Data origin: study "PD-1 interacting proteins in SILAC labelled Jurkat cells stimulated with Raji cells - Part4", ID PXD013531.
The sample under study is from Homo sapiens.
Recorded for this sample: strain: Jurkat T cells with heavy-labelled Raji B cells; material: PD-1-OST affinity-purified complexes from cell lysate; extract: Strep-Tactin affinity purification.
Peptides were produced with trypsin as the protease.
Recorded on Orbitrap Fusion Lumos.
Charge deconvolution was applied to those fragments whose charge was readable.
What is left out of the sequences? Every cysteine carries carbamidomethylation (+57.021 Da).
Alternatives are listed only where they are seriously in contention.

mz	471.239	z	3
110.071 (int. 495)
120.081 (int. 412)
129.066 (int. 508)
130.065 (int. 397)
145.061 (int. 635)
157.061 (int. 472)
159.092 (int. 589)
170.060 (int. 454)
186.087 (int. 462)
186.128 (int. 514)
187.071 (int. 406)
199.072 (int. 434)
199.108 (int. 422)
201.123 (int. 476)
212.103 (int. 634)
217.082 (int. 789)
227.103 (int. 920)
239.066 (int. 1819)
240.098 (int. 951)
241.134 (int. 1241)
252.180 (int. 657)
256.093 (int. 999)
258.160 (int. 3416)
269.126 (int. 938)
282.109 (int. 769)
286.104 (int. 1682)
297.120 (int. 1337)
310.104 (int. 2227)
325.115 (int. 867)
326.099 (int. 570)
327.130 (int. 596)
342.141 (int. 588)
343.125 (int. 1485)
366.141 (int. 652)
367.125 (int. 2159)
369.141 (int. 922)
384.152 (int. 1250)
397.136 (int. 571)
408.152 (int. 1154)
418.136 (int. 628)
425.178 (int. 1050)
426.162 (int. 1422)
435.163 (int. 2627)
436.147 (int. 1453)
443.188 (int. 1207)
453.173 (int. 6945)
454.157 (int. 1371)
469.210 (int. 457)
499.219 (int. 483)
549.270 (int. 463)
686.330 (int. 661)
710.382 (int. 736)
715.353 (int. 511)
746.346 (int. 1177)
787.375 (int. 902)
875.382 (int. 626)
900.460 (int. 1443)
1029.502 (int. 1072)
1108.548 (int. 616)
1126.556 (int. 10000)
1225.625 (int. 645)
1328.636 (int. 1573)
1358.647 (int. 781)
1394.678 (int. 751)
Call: WVPEITHHCPK(+8)
Confidence in the match: very high
Other possibilities: none
Modified residues: a heavy SILAC label on K11
Formula: C58[13C]6H94N16[15N]2O16S
Bonds covered: 8 of 10
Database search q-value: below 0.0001
Protein: Cell division control protein 42 homolog (CDC42, P60953)
Order not fixed by the main ion series: H8-C9, P10-K11
Matched peaks:
110.071 (int. 495) [H immonium]
120.081 (int. 412) [unknown]
129.066 (int. 508) [unknown]
130.065 (int. 397) [unknown]
145.061 (int. 635) [unknown]
157.061 (int. 472) [unknown]
159.092 (int. 589) [W immonium]
170.060 (int. 454) [unknown]
186.087 (int. 462) [unknown]
186.128 (int. 514) [unknown]
187.071 (int. 406) [unknown]
199.072 (int. 434) [unknown]
199.108 (int. 422) [unknown]
201.123 (int. 476) [unknown]
212.103 (int. 634) [unknown]
217.082 (int. 789) [unknown]
227.103 (int. 920) [unknown]
239.066 (int. 1819) [unknown]
240.098 (int. 951) [unknown]
241.134 (int. 1241) [unknown]
252.180 (int. 657) [y2]
256.093 (int. 999) [unknown]
258.160 (int. 3416) [a2]
269.126 (int. 938) [unknown]
282.109 (int. 769) [unknown]
286.104 (int. 1682) [unknown]
297.120 (int. 1337) [unknown]
310.104 (int. 2227) [unknown]
325.115 (int. 867) [unknown]
326.099 (int. 570) [unknown]
327.130 (int. 596) [unknown]
342.141 (int. 588) [unknown]
343.125 (int. 1485) [unknown]
366.141 (int. 652) [unknown]
367.125 (int. 2159) [unknown]
369.141 (int. 922) [unknown]
384.152 (int. 1250) [unknown]
397.136 (int. 571) [unknown]
408.152 (int. 1154) [unknown]
418.136 (int. 628) [unknown]
425.178 (int. 1050) [unknown]
426.162 (int. 1422) [unknown]
435.163 (int. 2627) [unknown]
436.147 (int. 1453) [unknown]
443.188 (int. 1207) [unknown]
453.173 (int. 6945) [unknown]
454.157 (int. 1371) [unknown]
469.210 (int. 457) [unknown]
499.219 (int. 483) [unknown]
549.270 (int. 463) [y4]
686.330 (int. 661) [y5]
710.382 (int. 736) [unknown]
715.353 (int. 511) [PEITHH internal]
746.346 (int. 1177) [unknown]
787.375 (int. 902) [y6]
875.382 (int. 626) [unknown]
900.460 (int. 1443) [y7]
1029.502 (int. 1072) [y8]
1108.548 (int. 616) [y9-H2O]
1126.556 (int. 10000) [y9]
1225.625 (int. 645) [y10]
1328.636 (int. 1573) [unknown]
1358.647 (int. 781) [unknown]
1394.678 (int. 751) [unknown]